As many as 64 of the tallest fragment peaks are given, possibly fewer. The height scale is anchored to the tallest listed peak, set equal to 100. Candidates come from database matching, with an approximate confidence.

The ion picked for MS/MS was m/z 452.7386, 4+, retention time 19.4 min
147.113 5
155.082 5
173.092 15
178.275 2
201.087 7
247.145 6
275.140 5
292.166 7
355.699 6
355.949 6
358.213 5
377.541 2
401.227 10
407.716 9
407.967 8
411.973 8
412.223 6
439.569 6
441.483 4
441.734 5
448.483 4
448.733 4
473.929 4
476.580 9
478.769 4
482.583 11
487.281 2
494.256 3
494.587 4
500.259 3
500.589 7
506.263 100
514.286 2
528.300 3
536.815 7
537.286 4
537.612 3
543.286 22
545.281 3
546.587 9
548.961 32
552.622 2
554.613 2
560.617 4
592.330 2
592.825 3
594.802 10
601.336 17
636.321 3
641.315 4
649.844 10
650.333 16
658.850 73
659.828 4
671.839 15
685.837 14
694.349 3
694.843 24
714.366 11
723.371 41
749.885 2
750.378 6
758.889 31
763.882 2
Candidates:
#1 YKAEDEVQRERVSAK [99%]
Formula: C76H126N24O27 | Precursor error: +1.6 ppm | Backbone bonds with an ion: 8 of 14 | Protein's organism: Homo sapiens | Precursor neutral mass: 1806.925 Da
Peak identities: 147.113 y1+ | 173.092 internal-AE-CO | 201.087 internal-AE | 275.140 b2-NH3+ | 292.166 b2+ | 358.213 y9+++ | 401.227 y10+++ | 411.973 y14++++ | 412.223 y14++++ 13C | 439.569 y11+++ | 448.483 p-NH3++++ | 448.733 p-NH3++++ 13C | 478.769 y8-NH3++ | 482.583 y12+++ | 487.281 y8++ | 506.263 y13+++ | 528.300 y9-NH3++ | 536.815 y9++ | 548.961 y14+++ | 554.613 b14+++ | 592.330 y10-H2O++ | 592.825 y10-NH3++ | 601.336 y10++ | 649.844 y11-H2O++ | 650.333 y11-NH3++ | 658.850 y11++ | 714.366 y12-H2O++ | 723.371 y12++ | 749.885 y13-H2O++ | 750.378 y13-NH3++ | 758.889 y13++

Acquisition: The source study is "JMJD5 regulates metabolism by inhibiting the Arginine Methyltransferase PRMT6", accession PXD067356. The study's record names Homo sapiens and Mus musculus. Digested with trypsin. MS2 spectra: HCD, acquired on Orbitrap Fusion Lumos.